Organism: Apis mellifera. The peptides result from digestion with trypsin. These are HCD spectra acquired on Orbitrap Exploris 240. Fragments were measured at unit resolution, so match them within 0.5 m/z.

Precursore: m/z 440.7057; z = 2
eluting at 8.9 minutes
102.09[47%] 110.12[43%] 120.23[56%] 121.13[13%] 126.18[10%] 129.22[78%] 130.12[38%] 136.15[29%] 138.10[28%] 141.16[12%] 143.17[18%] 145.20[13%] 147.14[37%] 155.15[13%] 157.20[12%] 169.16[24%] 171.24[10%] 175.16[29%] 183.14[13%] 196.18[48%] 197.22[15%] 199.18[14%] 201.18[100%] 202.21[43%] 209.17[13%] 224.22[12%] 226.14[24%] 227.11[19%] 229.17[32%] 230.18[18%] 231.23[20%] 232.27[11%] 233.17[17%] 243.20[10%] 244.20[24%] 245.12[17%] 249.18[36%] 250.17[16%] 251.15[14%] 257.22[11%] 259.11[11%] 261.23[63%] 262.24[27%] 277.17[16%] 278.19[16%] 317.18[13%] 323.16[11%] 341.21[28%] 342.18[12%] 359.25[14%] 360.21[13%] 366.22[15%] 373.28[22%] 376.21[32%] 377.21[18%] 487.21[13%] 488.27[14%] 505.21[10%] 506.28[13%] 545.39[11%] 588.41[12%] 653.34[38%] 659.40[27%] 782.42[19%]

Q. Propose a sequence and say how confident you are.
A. VEFEDNK
Match confidence: confident, 99%
Could also be: nothing close

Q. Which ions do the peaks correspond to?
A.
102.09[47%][?] 110.12[43%][?] 120.23[56%][immonium F] 121.13[13%][?] 126.18[10%][?] 129.22[78%][y1-H2O] 130.12[38%][?] 136.15[29%][?] 138.10[28%][?] 141.16[12%][?] 143.17[18%][?] 145.20[13%][?] 147.14[37%][y1] 155.15[13%][?] 157.20[12%][?] 169.16[24%][?] 171.24[10%][?] 175.16[29%][?] 183.14[13%][?] 196.18[48%][?] 197.22[15%][?] 199.18[14%][?] 201.18[100%][a2] 202.21[43%][?] 209.17[13%][?] 224.22[12%][?] 226.14[24%][?] 227.11[19%][?] 229.17[32%][b2] 230.18[18%][?] 231.23[20%][?] 232.27[11%][?] 233.17[17%][?] 243.20[10%][y2-H2O] 244.20[24%][y2-NH3 or y4-H2O++] 245.12[17%][?] 249.18[36%][?] 250.17[16%][?] 251.15[14%][?] 257.22[11%][?] 259.11[11%][?] 261.23[63%][y2] 262.24[27%][?] 277.17[16%][?] 278.19[16%][?] 317.18[13%][?] 323.16[11%][?] 341.21[28%][?] 342.18[12%][?] 359.25[14%][?] 360.21[13%][?] 366.22[15%][?] 373.28[22%][?] 376.21[32%][y3 or b3] 377.21[18%][?] 487.21[13%][b4-H2O or y4-H2O] 488.27[14%][?] 505.21[10%][y4 or b4] 506.28[13%][?] 545.39[11%][?] 588.41[12%][?] 653.34[38%][?] 659.40[27%][?] 782.42[19%][?]

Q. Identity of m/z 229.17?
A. The peak at m/z 229.17 is assigned to b2, which represents the first 2 residues (VE), charge 1+.

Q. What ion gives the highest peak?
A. The ion observed at m/z 201.18 is a2. It represents the first 2 residues (VE), charge 1+, minus CO.

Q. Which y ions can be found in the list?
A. y1 and y2.